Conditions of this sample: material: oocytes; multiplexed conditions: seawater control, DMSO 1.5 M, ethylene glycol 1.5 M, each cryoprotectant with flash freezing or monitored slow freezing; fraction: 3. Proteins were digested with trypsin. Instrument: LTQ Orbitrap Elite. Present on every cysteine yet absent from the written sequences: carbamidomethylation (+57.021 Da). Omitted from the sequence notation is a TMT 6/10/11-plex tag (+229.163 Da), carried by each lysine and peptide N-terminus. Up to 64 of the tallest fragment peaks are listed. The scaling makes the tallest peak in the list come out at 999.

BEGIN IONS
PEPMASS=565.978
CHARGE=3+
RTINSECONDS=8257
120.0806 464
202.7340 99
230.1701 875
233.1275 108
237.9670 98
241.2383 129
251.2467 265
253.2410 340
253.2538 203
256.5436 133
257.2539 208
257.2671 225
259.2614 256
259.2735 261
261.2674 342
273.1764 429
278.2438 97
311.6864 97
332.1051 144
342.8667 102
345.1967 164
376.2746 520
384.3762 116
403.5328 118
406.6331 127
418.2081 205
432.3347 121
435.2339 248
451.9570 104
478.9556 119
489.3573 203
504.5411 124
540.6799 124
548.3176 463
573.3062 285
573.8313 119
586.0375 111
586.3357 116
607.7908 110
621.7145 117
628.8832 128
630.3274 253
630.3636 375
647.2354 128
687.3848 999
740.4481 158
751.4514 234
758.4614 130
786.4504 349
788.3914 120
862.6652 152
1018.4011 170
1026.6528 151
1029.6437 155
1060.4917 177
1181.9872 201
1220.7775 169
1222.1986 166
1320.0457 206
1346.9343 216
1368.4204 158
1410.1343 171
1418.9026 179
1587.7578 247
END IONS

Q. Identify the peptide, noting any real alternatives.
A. DLDGVSEDFIK, very strong

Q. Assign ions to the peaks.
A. 230.1701: whole tag | 376.2746: y1 | 120.0806: immonium F | 573.3062: b3 | 630.3274: b4 | 751.4514: y4 | 489.3573: y2 | 1060.4917: b8 | 345.1967: b1

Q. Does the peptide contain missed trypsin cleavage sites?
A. Missed sites: 0.

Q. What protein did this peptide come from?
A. Patched 1 (MGAL_10B005736, A0A8B6DY98), residues 1154 to 1164.